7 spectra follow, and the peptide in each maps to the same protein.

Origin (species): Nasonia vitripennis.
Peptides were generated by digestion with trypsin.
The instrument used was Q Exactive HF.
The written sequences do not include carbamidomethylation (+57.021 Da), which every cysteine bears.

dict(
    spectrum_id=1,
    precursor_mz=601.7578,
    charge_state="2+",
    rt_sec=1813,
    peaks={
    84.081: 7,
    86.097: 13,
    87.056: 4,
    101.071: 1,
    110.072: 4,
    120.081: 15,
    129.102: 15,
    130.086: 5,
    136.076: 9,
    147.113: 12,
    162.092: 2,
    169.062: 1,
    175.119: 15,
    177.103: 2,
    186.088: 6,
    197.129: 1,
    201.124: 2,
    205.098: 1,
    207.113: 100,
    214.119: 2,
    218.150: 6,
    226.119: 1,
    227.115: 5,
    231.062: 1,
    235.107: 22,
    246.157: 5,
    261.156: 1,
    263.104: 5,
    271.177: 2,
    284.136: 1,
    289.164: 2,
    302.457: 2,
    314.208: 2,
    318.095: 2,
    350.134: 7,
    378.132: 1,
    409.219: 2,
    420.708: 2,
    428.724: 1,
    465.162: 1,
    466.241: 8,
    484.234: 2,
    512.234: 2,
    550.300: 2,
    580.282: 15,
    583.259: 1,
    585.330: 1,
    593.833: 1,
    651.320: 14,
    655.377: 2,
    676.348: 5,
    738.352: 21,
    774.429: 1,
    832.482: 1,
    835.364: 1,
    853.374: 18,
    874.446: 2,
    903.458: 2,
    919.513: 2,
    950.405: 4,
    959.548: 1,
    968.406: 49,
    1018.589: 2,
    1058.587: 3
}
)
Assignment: SFDDSANGYAR, very strong
Peak identities: 207.113 -> a2; 968.406 -> y9; 235.107 -> b2; 738.352 -> y7; 853.374 -> y8; 580.282 -> y5; 175.119 -> y1; 120.081 -> F immonium; 651.320 -> y6; 136.076 -> Y immonium; 466.241 -> y4; 350.134 -> b3; 186.088 -> AN internal; 263.104 -> FD internal; 246.157 -> y2; 87.056 -> N immonium; 318.095 -> DDS internal; 409.219 -> y3; 465.162 -> b4; 835.364 -> y8-H2O; 231.062 -> DD internal; 378.132 -> FDD internal

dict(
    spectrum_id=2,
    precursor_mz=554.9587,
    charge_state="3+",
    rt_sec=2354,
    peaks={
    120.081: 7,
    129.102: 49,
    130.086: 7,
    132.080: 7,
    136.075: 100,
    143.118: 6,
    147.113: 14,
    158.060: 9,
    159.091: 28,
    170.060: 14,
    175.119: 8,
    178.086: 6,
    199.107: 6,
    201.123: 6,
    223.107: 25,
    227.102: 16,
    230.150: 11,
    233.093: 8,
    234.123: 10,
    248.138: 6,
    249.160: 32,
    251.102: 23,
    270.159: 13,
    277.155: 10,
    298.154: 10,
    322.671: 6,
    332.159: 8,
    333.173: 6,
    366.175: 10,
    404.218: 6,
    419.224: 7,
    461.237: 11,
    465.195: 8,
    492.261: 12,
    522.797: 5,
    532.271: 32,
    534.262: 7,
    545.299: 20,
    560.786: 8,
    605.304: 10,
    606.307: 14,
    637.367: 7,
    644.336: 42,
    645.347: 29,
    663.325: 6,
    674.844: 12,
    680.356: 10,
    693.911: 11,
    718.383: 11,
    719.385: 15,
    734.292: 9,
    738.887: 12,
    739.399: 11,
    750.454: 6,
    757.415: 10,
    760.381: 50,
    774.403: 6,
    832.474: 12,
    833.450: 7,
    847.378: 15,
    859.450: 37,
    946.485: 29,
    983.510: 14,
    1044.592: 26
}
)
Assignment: WKLDHPEIPQNTGK, very strong
Peak identities: 760.381 -> b6-NH3; 129.102 -> y1-H2O; 644.336 -> y6; 159.091 -> W immonium; 983.510 -> y9; 147.113 -> y1; 738.887 -> y13++; 674.844 -> y12++; 492.261 -> y9++; 739.399 -> y7-H2O; 298.154 -> b2-NH3; 366.175 -> LDH internal; 757.415 -> y7; 680.356 -> b5; 560.786 -> y10++; 130.086 -> y1-NH3; 419.224 -> y4; 322.671 -> y6++; 663.325 -> b5-NH3

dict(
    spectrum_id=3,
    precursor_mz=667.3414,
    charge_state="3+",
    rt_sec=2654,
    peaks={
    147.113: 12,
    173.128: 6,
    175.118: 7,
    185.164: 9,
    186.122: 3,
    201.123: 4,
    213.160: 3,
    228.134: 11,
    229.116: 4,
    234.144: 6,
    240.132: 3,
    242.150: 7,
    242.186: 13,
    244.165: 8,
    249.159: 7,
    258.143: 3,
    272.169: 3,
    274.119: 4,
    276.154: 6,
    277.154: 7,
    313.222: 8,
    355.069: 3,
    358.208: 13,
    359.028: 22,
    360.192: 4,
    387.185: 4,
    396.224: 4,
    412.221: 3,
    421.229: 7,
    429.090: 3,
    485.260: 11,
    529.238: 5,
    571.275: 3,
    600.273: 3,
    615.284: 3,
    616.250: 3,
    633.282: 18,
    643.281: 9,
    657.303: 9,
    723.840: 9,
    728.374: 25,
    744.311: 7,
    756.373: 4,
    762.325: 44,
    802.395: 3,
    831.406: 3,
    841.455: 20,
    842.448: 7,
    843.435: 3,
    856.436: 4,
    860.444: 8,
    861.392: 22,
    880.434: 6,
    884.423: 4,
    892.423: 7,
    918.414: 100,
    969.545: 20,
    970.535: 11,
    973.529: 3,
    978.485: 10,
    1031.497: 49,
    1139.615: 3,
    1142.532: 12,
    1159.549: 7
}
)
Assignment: IKAPASCLQLGVENNEEK, very strong
Peak identities: 918.414 -> y8; 1031.497 -> y9; 762.325 -> y6; 728.374 -> b7; 861.392 -> y7; 841.455 -> b8; 633.282 -> y5; 242.186 -> b2; 147.113 -> y1; 1142.532 -> y10-NH3; 485.260 -> b9++; 657.303 -> PASCLQ internal; 313.222 -> b3; 421.229 -> b8++; 744.311 -> y6-H2O; 1159.549 -> y10; 242.150 -> LQ internal; 276.154 -> y2; 529.238 -> PASCL internal; 387.185 -> y3-H2O; 201.123 -> VE-CO internal; 229.116 -> VE internal; 274.119 -> CL internal; 571.275 -> y10-H2O++; 240.132 -> APA internal; 258.143 -> y2-H2O; 1139.615 -> b11; 412.221 -> b8-H2O++; 616.250 -> y5-NH3

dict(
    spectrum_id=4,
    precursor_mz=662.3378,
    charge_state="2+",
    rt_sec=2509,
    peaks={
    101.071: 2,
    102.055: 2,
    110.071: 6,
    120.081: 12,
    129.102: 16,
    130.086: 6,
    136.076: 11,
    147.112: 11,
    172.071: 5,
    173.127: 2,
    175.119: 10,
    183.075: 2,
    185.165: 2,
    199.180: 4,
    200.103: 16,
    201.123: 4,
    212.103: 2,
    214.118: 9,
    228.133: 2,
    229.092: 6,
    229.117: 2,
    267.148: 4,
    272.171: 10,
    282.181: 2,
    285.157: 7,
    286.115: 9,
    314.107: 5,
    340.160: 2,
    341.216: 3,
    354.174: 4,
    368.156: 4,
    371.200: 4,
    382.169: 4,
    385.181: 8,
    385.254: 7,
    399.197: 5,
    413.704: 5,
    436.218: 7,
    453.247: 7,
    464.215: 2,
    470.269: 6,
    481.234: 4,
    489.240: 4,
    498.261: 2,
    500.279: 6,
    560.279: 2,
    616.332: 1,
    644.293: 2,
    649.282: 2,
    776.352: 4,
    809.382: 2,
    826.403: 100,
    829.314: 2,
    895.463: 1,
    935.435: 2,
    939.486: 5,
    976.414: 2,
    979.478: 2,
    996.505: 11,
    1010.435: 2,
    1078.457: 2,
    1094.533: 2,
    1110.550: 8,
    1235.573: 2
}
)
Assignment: VNNGLPNDDLPR, very strong
Peak identities: 826.403 -> y7; 996.505 -> y9; 175.119 -> y1; 272.171 -> y2; 286.115 -> NNG internal; 214.118 -> b2; 1110.550 -> y10; 385.181 -> b4; 285.157 -> NGL internal; 385.254 -> y3; 470.269 -> a5; 229.092 -> NN internal; 500.279 -> y4; 413.704 -> y7++; 399.197 -> NNGL internal; 172.071 -> NG internal; 939.486 -> y8; 368.156 -> b4-NH3; 481.234 -> b5-NH3; 201.123 -> DL-CO internal; 979.478 -> y9-NH3; 229.117 -> DL internal; 809.382 -> y7-NH3; 498.261 -> b5; 212.103 -> PN internal

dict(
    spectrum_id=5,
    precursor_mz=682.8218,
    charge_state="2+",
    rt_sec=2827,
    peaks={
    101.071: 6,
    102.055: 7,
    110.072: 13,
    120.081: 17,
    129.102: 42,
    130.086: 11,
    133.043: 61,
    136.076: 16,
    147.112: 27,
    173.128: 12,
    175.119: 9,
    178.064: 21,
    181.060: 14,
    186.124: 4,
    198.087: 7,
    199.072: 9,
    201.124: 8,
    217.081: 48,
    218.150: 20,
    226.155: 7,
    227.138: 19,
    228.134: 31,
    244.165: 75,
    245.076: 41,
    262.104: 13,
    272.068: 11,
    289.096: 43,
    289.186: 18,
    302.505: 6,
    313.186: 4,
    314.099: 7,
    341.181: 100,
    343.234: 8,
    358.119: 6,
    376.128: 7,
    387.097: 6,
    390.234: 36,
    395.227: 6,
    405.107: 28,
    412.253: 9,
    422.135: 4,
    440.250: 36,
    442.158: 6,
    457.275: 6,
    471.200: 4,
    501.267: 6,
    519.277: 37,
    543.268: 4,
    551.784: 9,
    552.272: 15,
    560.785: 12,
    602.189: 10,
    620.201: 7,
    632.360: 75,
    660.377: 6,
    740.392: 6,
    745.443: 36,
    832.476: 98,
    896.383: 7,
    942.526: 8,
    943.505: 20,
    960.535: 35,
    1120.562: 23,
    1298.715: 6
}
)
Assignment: DECQSIIETAAK, very strong
Peak identities: 832.476 -> y8; 632.360 -> y6; 133.043 -> C(cam) immonium; 217.081 -> a2; 289.096 -> CQ internal; 129.102 -> y1-H2O; 245.076 -> b2; 519.277 -> y5; 390.234 -> y4; 745.443 -> y7; 960.535 -> y9; 405.107 -> b3; 147.112 -> y1; 1120.562 -> y10; 943.505 -> y9-NH3; 218.150 -> y2; 289.186 -> y3; 552.272 -> y10-NH3++; 560.785 -> y10++; 130.086 -> y1-NH3; 602.189 -> b5-H2O; 551.784 -> y10-H2O++; 201.124 -> y2-NH3; 942.526 -> y9-H2O; 620.201 -> b5; 102.055 -> E immonium; 376.128 -> CQS internal; 501.267 -> y5-H2O; 358.119 -> CQS-H2O internal; 101.071 -> Q immonium; 387.097 -> b3-H2O

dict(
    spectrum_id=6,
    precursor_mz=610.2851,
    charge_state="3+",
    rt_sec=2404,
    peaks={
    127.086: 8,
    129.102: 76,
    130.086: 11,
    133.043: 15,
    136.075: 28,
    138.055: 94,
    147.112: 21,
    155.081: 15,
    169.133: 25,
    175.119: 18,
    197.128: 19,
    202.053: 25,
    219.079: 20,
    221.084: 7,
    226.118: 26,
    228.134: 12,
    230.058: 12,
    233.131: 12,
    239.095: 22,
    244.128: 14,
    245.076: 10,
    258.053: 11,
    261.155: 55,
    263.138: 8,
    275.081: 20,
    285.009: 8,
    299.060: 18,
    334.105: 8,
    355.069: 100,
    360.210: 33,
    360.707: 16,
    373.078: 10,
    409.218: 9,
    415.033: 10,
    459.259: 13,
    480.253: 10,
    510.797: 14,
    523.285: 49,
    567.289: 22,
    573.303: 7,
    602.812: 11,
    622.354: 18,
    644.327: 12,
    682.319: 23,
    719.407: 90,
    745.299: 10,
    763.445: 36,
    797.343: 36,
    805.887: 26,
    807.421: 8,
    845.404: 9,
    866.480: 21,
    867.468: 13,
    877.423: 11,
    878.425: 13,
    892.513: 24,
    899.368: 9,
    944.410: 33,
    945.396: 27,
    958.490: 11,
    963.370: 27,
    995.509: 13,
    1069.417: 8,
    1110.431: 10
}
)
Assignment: AM[+15.9949]DEENKEFPVYVNK, very strong
Peak identities: 719.407 -> y6; 129.102 -> y1-H2O; 261.155 -> y2; 523.285 -> y4; 360.210 -> y6++; 136.075 -> Y immonium; 963.370 -> b8; 805.887 -> y13++; 147.112 -> y1; 866.480 -> y7; 219.079 -> b2; 622.354 -> y5; 155.081 -> b2-CH4SO; 244.128 -> y2-NH3; 995.509 -> y8; 459.259 -> PVYV internal; 130.086 -> y1-NH3; 1110.431 -> b9; 899.368 -> b8-CH4SO; 334.105 -> b3; 573.303 -> PVYVN internal
Further peaks fit a co-eluting peptide: CNFDDSASFR (2+, m/z 609.75): 175.119 -> y1; 275.081 -> b2; 409.218 -> y3; 480.253 -> y4; 567.289 -> y5; 797.343 -> y7; 944.410 -> y8

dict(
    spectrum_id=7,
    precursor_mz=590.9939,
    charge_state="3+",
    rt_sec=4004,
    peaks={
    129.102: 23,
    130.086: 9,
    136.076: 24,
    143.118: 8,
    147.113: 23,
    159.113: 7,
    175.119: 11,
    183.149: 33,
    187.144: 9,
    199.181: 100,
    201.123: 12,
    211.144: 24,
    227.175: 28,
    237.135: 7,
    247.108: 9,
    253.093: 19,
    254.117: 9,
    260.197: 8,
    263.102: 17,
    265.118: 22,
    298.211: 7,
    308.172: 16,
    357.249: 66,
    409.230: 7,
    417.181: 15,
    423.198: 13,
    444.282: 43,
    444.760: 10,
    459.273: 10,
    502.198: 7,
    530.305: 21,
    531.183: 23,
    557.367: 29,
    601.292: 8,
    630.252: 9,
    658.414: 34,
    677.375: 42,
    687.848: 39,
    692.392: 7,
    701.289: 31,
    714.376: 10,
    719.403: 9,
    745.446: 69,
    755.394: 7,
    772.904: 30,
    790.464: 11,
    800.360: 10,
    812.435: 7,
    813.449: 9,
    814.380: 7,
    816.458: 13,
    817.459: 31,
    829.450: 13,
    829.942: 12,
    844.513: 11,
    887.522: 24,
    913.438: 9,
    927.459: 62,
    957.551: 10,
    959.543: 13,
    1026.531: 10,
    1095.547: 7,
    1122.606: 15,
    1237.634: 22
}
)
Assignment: LIAVHDYDVSTLSPLK, very strong
Peak identities: 199.181 -> a2; 745.446 -> y7; 357.249 -> y3; 927.459 -> b8; 444.282 -> y4; 687.848 -> y12++; 658.414 -> y6; 183.149 -> PL-CO internal; 772.904 -> y14++; 557.367 -> y5; 227.175 -> b2; 136.076 -> Y immonium; 211.144 -> PL internal; 531.183 -> HDYD internal; 147.113 -> y1; 129.102 -> y1-H2O; 1237.634 -> y11; 253.093 -> HD internal; 308.172 -> AVH internal; 1122.606 -> y10; 423.198 -> AVHD internal; 959.543 -> y9; 829.450 -> y15++; 201.123 -> LS internal; 844.513 -> y8; 1026.531 -> b9; 130.086 -> y1-NH3; 260.197 -> y2; 237.135 -> VH internal; 298.211 -> b3; 1095.547 -> b10-H2O; 812.435 -> b7

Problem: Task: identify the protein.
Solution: Fatty acid synthase (A0A7M7H896).